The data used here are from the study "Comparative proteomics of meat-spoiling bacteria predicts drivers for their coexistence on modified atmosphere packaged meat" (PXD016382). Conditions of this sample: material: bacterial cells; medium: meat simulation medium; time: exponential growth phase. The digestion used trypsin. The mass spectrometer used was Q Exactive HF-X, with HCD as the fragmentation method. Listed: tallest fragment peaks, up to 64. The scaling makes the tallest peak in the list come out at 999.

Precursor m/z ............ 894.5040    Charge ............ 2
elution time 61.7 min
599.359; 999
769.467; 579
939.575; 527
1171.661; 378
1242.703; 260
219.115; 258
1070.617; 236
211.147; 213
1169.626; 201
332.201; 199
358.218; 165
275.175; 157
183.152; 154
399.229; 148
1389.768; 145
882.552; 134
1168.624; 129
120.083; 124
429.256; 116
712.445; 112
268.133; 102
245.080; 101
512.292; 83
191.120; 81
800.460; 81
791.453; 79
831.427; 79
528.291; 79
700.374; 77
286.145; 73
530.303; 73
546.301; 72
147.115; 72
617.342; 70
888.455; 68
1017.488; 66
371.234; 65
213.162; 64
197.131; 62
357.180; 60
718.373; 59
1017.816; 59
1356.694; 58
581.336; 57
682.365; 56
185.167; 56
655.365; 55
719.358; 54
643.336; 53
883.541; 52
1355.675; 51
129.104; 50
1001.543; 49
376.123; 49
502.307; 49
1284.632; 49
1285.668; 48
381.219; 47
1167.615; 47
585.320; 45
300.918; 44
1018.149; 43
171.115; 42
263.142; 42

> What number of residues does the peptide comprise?
Length: 19 residues.

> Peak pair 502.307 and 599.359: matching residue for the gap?
Subtraction gives 97.052, which matches the residue mass of proline (P) (97.053).

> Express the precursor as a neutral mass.
1786.993 Da, i.e. (m/z − 1.00728) × 2.

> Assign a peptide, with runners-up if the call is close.
TSPLFATMGIGLPGGIGAK
P(correct): 99%
Not ruled out: none close

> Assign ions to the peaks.
599.359 y7 | 769.467 y9 | 939.575 y11 | 1171.661 y13 | 1242.703 y14 | 219.115 int FA | 1070.617 y12 | 211.147 int PL | 332.201 int LFA | 358.218 int PLF | 275.175 y3 | 183.152 int PL-CO | 399.229 b4 | 1389.768 y15 | 882.552 y10 | 120.083 imm. F | 429.256 int PLFA | 712.445 y8 | 268.133 b3-H2O | 191.120 int FA-CO | 800.460 y17++ | 791.453 y17-H2O++ | 528.291 b5-H2O | 700.374 b7-H2O | 286.145 b3 | 530.303 int PLFAT | 546.301 b5 | 147.115 y1 | 617.342 b6 | 371.234 y4-NH3 | 129.104 y1-H2O | 502.307 y6 | 381.219 b4-H2O | 171.115 int GI

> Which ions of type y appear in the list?
y1, y3, y6, y7, y8, y9, y10, y11, y12, y13, y14, y15 and y17.

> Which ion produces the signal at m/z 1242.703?
The peak at m/z 1242.703 is the ion y14, which here means the last 14 residues (ATMGIGLPGGIGAK), charge 1+.

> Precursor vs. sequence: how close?
The m/z calculates to 894.4898, so the error is +15.8 ppm.